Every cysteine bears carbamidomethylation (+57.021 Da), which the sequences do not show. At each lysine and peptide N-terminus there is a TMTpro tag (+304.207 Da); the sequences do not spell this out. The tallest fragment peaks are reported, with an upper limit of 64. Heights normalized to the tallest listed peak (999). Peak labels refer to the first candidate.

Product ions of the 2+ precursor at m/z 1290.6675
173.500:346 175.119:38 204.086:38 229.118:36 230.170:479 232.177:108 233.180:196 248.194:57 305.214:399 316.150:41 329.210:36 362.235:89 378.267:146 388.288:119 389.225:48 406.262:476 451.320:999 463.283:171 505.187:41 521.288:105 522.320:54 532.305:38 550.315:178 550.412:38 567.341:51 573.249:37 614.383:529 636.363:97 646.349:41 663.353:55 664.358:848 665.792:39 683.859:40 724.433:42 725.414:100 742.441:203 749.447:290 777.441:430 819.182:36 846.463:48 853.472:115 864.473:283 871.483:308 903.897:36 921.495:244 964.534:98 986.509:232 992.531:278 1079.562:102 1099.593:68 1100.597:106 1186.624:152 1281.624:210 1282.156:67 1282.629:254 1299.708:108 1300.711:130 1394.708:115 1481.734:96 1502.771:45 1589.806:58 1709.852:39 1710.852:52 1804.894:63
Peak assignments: 229.118 internal-DI; 305.214 intact tag; 316.150 internal-SDI; 378.267 a1; 406.262 b1; 451.320 y1; 463.283 b2; 522.320 a3; 532.305 b3-H2O; 550.315 b3; 614.383 y2; 636.363 a4; 646.349 b4-H2O; 664.358 b4; 724.433 y3-H2O; 725.414 y3-NH3; 742.441 y3; 749.447 a5; 777.441 b5; 846.463 b6-H2O; 853.472 y4-H2O; 864.473 b6; 871.483 y4; 921.495 b7; 964.534 a8; 986.509 y5; 992.531 b8; 1079.562 b9; 1099.593 y6; 1186.624 y7; 1281.624 b11; 1282.156 precursor-NH3++; 1282.629 b11 iso1; 1299.708 y8; 1300.711 y8 iso1; 1394.708 b12; 1481.734 b13; 1709.852 b15; 1710.852 b15 iso1
Interpretation: TGSNISGASSDISLDEQYK
Confidence: 99%
Mods: only the fixed ones; Elemental formula: C97[13C]14H180N24[15N]4O41; Monoisotopic mass: 2579.3212 Da; Precursor error: -0.3 ppm; Explained intensity: 78%; Bonds covered: 17 of 18; Stretches of unproven order: S10-D11

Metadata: The sample was obtained from Rattus norvegicus. Experimental condition: material: whole brain. Digestion protease: trypsin. MS instrument: Orbitrap Fusion | fragmentation: HCD.